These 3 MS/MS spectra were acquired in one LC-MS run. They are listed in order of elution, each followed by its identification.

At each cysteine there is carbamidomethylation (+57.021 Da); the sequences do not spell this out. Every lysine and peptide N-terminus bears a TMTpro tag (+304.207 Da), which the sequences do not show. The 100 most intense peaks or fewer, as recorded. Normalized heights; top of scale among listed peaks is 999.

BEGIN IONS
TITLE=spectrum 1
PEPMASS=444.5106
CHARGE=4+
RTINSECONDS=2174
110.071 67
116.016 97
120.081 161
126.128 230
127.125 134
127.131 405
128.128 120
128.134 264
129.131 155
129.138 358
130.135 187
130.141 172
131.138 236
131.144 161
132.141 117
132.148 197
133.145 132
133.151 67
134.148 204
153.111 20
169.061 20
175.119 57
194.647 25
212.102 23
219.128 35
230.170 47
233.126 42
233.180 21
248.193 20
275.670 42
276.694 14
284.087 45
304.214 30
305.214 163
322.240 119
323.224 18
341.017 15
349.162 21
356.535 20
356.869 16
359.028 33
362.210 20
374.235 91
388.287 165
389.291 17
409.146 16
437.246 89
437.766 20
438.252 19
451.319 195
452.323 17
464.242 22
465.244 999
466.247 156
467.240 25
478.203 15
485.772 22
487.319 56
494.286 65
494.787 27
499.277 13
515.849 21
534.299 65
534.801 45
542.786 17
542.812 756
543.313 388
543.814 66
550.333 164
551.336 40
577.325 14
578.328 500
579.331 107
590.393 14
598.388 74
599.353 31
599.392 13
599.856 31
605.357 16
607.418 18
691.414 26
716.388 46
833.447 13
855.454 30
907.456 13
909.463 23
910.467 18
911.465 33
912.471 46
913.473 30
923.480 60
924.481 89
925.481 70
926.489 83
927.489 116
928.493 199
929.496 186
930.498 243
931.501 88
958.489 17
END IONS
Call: CIIPNHEKR (confidence 0.99)
Calculated mass: 1774.0169 Da
Matched intensity: 69%
Ions assigned:
imm(H) 110.07
reporter ion 126.13
reporter ion 127.13
reporter ion 127.13
reporter ion 128.13
reporter ion 128.13
reporter ion 129.13
reporter ion 129.14
reporter ion 130.14
reporter ion 130.14
reporter ion 131.14
reporter ion 131.14
reporter ion 132.14
reporter ion 132.15
reporter ion 133.15
reporter ion 133.15
reporter ion 134.15
y(1) 175.12
PN internal 212.10
y(2)^2+ 304.21
intact tag 305.21
PNH internal 349.16
y(6)^3+ 362.21
a(1) 437.25
a(1) isotope 438.25
b(1) 465.24
b(1) isotope 466.25
PNHE internal 478.20
y(5)-17^2+ 485.77
y(5)^2+ 494.29
y(5)^2+ isotope 494.79
y(6)^2+ 542.81
y(6)^2+ isotope 543.31
y(6)^2+ 2nd isotope 543.81
a(2) 550.33
a(2) isotope 551.34
b(2) 578.33
b(2) isotope 579.33
y(2)-17 590.39
y(7)^2+ 599.35
y(7)^2+ isotope 599.86
y(2) 607.42
b(3) 691.41

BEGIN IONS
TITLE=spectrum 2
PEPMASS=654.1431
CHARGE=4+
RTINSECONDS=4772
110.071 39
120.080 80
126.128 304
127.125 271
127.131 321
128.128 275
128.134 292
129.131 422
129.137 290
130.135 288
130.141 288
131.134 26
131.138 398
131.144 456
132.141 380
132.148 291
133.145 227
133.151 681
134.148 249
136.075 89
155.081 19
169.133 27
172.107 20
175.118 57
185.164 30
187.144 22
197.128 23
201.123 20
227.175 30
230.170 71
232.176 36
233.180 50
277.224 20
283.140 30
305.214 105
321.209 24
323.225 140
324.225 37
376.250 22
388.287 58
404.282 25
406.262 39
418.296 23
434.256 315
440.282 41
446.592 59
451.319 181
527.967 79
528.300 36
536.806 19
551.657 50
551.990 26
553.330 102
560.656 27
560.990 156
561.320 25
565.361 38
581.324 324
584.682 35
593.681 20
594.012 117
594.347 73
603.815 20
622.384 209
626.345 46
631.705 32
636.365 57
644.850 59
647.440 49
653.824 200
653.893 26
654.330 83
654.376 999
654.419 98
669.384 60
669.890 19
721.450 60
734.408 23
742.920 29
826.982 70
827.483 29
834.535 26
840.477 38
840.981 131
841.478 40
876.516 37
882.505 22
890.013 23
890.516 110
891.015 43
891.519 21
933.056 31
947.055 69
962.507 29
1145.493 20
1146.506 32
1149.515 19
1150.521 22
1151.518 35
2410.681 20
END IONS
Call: VKDRDDFPVVLVGNK (confidence 0.99)
Calculated mass: 2612.5472 Da
Matched intensity: 65%
Protein's organism: Homo sapiens
Ions assigned:
imm(F) 120.08
reporter ion 126.13
reporter ion 127.13
reporter ion 127.13
reporter ion 128.13
reporter ion 128.13
reporter ion 129.13
reporter ion 129.14
reporter ion 130.14
reporter ion 130.14
reporter ion 131.13
reporter ion 131.14
reporter ion 131.14
reporter ion 132.14
reporter ion 132.15
reporter ion 133.15
reporter ion 133.15
reporter ion 134.15
intact tag 305.21
b(1) 404.28
b(6)^3+ 446.59
y(1) 451.32
b(8)^3+ 527.97
b(8)^3+ isotope 528.30
b(9)^3+ 560.99
b(9)^3+ isotope 561.32
y(2) 565.36
b(10)^3+ 594.01
b(10)^3+ isotope 594.35
y(3) 622.38
b(11)^3+ 631.71
b(6)^2+ 669.38
b(6)^2+ isotope 669.89
y(4) 721.45
b(7)-17^2+ 734.41
b(7)^2+ 742.92
y(5) 834.54
b(9)^2+ 840.98
b(9)^2+ isotope 841.48
b(10)^2+ 890.52
b(10)^2+ isotope 891.02
b(10)^2+ 2nd isotope 891.52
b(11)^2+ 947.06

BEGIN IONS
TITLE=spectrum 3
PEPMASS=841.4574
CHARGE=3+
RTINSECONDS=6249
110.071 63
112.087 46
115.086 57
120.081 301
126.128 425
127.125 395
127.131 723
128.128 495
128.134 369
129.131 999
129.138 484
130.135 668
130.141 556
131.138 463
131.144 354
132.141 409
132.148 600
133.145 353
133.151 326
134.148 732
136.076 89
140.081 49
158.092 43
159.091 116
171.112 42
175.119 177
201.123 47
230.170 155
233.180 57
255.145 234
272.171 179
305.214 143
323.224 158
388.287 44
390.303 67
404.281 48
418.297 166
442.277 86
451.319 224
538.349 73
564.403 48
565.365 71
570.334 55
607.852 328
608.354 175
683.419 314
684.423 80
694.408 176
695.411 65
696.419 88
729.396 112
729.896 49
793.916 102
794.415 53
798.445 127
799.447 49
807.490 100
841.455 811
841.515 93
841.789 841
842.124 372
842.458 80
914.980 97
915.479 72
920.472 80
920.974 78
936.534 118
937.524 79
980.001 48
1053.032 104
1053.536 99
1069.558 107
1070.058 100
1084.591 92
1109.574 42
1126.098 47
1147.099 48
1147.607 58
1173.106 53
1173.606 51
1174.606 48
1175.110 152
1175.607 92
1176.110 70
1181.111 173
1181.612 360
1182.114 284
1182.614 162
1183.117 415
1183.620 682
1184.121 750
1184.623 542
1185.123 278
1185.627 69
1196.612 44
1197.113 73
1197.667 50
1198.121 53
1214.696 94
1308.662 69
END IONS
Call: LFELEEQDLFRDIQGLPR (confidence 0.99)
Calculated mass: 2521.3501 Da
Matched intensity: 72%
Protein's organism: Homo sapiens
Ions assigned:
imm(R-17) 112.09
imm(F) 120.08
reporter ion 126.13
reporter ion 127.13
reporter ion 127.13
reporter ion 128.13
reporter ion 128.13
reporter ion 129.13
reporter ion 129.14
reporter ion 130.14
reporter ion 130.14
reporter ion 131.14
reporter ion 131.14
reporter ion 132.14
reporter ion 132.15
reporter ion 133.15
reporter ion 133.15
reporter ion 134.15
y(1)-17 158.09
GL internal 171.11
y(1) 175.12
y(2)-17 255.15
y(2) 272.17
intact tag 305.21
a(1) 390.30
b(1) 418.30
y(4) 442.28
b(2) 565.37
y(5) 570.33
y(10)^2+ 607.85
y(10)^2+ isotope 608.35
y(6) 683.42
y(6) isotope 684.42
b(3) 694.41
b(3) isotope 695.41
y(12)^2+ 729.40
y(12)^2+ isotope 729.90
y(13)^2+ 793.92
y(13)^2+ isotope 794.42
y(7) 798.45
y(7) isotope 799.45
b(4) 807.49
precursor^3+ 841.46
precursor^3+ isotope 841.79
precursor^3+ 2nd isotope 842.12
precursor^3+ 3rd isotope 842.46
y(15)^2+ 914.98
y(15)^2+ isotope 915.48
b(12)^2+ 920.47
b(12)^2+ isotope 920.97
b(5) 936.53
y(8)-17 937.52
y(17)^2+ 1053.03
y(17)^2+ isotope 1053.54
b(15)^2+ 1069.56
b(15)^2+ isotope 1070.06
y(9)-17 1084.59
b(16)^2+ 1126.10
y(10)-17 1197.67
y(10) 1214.70
b(8) 1308.66

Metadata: The analysed material came from Homo sapiens. Proteins were proteolysed with trypsin. Fragmentation was carried out by HCD, with Orbitrap Exploris 480 as the instrument.